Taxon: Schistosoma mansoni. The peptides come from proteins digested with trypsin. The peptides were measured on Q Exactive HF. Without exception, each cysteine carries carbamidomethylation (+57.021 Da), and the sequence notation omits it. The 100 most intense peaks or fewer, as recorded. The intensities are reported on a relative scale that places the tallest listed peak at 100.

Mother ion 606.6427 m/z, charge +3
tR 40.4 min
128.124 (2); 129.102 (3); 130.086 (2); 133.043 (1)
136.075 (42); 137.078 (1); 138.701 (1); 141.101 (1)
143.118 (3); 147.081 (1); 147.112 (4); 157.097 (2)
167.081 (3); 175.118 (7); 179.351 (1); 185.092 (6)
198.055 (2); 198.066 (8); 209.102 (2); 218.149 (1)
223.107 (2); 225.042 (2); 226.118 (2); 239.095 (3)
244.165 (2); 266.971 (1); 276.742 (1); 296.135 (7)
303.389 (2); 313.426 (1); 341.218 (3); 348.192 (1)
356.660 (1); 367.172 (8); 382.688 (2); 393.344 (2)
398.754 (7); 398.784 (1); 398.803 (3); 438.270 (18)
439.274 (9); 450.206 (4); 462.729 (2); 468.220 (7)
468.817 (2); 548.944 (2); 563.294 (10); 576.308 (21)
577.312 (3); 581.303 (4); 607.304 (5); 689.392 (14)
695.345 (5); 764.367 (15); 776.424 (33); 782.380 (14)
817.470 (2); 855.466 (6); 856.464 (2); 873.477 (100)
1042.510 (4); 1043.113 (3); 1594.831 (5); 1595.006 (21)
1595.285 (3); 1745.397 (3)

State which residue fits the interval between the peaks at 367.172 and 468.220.
Observed difference: 101.048. Matching residue: threonine (T). Residue mass: 101.048.

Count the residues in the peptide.
The peptide is 17 residues long.

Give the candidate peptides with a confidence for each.
SAHATLNSYPSISSNIR, high

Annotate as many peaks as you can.
873.477 = y8; 136.075 = immonium Y; 776.424 = y7; 576.308 = y5; 764.367 = b8-H2O; 782.380 = b8; 689.392 = y6; 563.294 = b6-H2O; 367.172 = b4; 296.135 = b3; 468.220 = b5; 175.118 = y1; 185.092 = int PS; 855.466 = y8-H2O; 695.345 = b7; 450.206 = b5-H2O; 581.303 = b6; 577.312 = y5 isotope; 167.081 = int PS-H2O; 856.464 = y8-H2O isotope; 382.688 = b8-H2O^2+; 157.097 = int PS-CO; 209.102 = int AH; 137.078 = immonium Y isotope